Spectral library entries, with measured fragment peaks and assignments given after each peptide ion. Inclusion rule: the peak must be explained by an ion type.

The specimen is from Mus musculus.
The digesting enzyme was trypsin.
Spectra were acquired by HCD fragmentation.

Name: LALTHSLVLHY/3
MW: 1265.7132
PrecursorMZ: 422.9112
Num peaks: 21
110.071 100 H immonium
136.076 5 Y immonium
157.133 28 a2
182.082 3 y1
185.128 15 b2
211.118 2 internal TH-CO
225.098 3 internal HS
239.112 8 internal TH
251.151 4 internal LH
300.191 2 internal SLV
301.130 3 y2-H2O
319.140 20 y2
432.225 5 y3
434.736 5 y7(2+)
437.251 3 internal HSLV
485.261 3 y8(2+)
531.287 2 y4
623.345 3 b6
644.371 2 y5
731.410 4 y6
835.496 2 b8
Est. probability: 99%

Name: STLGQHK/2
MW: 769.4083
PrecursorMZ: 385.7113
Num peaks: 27
110.071 40 H immonium
129.102 12 y1-H2O
130.086 11 y1-NH3
147.113 15 y1
161.092 78 a2
171.076 17 b2-H2O
187.144 31 internal TL-CO
189.087 55 b2
197.129 7 internal TL-H2O
215.139 5 internal TL
266.125 4 internal QH
266.160 27 y2-H2O
284.171 56 y2
291.670 27 y5(2+)
323.145 19 internal GQH
333.191 6 y6-H2O(2+)
342.195 14 y6(2+)
359.189 5 b4
394.219 8 y3-H2O
412.227 4 y3
436.231 18 internal LGQH
451.241 8 y4-H2O
452.227 6 y4-NH3
469.251 100 y4
582.334 100 y5
624.310 3 b6
683.384 9 y6
Est. probability: 99%

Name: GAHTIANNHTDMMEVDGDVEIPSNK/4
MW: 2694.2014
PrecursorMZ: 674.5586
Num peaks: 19
110.071 30 H immonium
129.103 22 y1-H2O
288.083 15 internal DGD
348.186 11 y3
367.172 14 b4
387.152 13 internal VDGD
445.241 100 y4
558.320 15 y5
566.758 31 b11(2+)
632.278 23 b12(2+)
687.369 29 y6
697.802 18 b13(2+)
753.313 13 b14-H2O(2+)
753.817 13 b14-NH3(2+)
762.316 43 b14(2+)
786.439 10 y7
916.448 10 b9
955.402 24 b18(2+)
1073.504 10 y10
Est. probability: 99%